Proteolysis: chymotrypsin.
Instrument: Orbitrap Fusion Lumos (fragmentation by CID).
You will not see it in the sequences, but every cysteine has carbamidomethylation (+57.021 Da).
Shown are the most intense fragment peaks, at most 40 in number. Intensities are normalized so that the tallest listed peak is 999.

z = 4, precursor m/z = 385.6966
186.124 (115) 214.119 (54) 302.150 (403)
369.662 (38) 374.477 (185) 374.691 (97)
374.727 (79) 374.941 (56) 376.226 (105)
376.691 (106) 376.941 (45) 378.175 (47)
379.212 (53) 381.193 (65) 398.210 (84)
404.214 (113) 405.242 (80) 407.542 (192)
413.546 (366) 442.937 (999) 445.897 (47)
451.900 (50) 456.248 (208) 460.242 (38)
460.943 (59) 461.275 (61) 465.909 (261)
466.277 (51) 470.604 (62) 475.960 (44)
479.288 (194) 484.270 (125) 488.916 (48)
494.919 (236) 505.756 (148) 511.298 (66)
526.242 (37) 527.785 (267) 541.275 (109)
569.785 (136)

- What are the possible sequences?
  - GSRTGANEIKSHPW (99%)

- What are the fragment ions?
  302.150 → y2
378.175 → b8-H2O 2+
381.193 → parent-H2O 4+
413.546 → b12 3+
445.897 → b13 3+
465.909 → y12 3+
466.277 → internal IKSH
494.919 → y13 3+
505.756 → y8 2+
526.242 → y4
541.275 → y9 2+
569.785 → y10 2+